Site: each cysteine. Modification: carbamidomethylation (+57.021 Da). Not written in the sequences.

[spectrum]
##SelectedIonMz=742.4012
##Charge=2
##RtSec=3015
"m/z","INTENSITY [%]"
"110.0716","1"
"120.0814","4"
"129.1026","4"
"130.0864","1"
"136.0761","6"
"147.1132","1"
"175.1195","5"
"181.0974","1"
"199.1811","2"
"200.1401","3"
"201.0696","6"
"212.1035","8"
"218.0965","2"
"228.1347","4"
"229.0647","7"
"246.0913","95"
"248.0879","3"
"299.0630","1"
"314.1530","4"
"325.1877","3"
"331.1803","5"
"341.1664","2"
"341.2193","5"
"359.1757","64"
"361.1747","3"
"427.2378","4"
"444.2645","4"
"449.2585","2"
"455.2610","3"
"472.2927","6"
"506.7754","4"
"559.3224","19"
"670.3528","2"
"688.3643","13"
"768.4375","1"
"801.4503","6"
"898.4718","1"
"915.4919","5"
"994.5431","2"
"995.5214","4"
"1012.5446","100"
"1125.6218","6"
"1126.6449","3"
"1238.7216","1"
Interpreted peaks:
175.1195 → y1
472.2927 → y4
559.3224 → y5
688.3643 → y6
801.4503 → y7
915.4919 → y8
1012.5446 → y9
506.7754 → y9^2+
1125.6218 → y10
1238.7216 → y11
246.0913 → b2
359.1757 → b3
455.2610 → y4-NH3
670.3528 → y6-H2O
898.4718 → y8-NH3
994.5431 → y9-H2O
995.5214 → y9-NH3
229.0647 → b2-NH3
341.1664 → b3-H2O
218.0965 → a2
331.1803 → a3
200.1401 → NL-CO internal
212.1035 → PN internal
228.1347 → NL internal
325.1877 → LPN internal
341.2193 → NLL internal
Assignment: MNLLPNIESPVTR, firm, 99%
Mods: none; Mass error: +0.9 ppm; Explained intensity: 88%; Cleavages seen: 9 of 12; Protein: 26S proteasome regulatory subunit 6A (PSMC3, P17980); Neutral mass: 1482.788 Da; Residues whose order the peaks leave open: M1-N2, P10-T12

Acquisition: The sample was taken from Homo sapiens. The protease used was trypsin. MS2 fragmentation method: HCD.